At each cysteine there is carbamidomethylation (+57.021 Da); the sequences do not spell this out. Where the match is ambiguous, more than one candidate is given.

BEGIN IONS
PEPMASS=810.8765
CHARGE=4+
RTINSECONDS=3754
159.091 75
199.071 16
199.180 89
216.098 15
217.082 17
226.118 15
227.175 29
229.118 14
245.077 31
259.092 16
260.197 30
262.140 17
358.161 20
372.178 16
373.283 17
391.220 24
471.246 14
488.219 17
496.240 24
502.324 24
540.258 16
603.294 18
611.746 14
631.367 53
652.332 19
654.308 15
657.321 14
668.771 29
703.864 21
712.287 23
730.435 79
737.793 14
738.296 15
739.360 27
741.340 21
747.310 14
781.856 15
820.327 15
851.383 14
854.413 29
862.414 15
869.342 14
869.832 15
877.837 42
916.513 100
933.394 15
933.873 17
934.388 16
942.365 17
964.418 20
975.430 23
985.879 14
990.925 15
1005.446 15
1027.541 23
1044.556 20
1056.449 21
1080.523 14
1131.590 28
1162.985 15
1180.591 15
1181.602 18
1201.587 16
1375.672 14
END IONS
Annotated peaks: 916.513 [y7], 199.180 [a2], 730.435 [y6], 159.091 [Imm-W], 631.367 [y5], 245.077 [int(ED)], 260.197 [y2], 227.175 [b2], 1131.590 [y9], 391.220 [int(PHR)], 502.324 [y4], 1027.541 [y8-17], 358.161 [int(VEE)], 1044.556 [y8], 217.082 [int(ES)], 373.283 [y3], 199.071 [int(ES-18)], 372.178 [int(EEL)], 259.092 [int(EE)], 1201.587 [b10], 990.925 [b17^2], 1162.985 [b20^2], 933.394 [b16^2], 781.856 [b13^2], 216.098 [int(SQ)], 1005.446 [y25^3], 229.118 [int(VE)], 471.246 [int(VEEL)], 1375.672 [y11]
Best candidate: IIPHRPDNEESCNSSEDESQWVEELIK
Match confidence: 99%
Molecular formula: C136H210N38O52S | Calculated mass: 3239.4677 Da | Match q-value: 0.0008 | Protein's organism: Zalophus californianus | Residues the ladder does not order: P3-E10, S11-N13, S14-E16, I26-K27

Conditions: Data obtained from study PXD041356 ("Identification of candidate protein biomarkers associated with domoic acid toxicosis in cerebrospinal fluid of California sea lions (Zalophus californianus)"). This one is from Zalophus californianus. Proteomics of cerebrospinal fluid from stranded California sea lions to find candidate biomarkers of domoic acid toxicosis. Animals were grouped as acute toxicosis (n=8), chronic toxicosis (n=19) or no toxicosis (n=13), with 40 post-mortem CSF samples analysed label-free. Experimental condition: material: cerebrospinal fluid; setting: stranded animals in rehabilitation, collected post-mortem. Protease: trypsin. Instrument used: Orbitrap Fusion Lumos.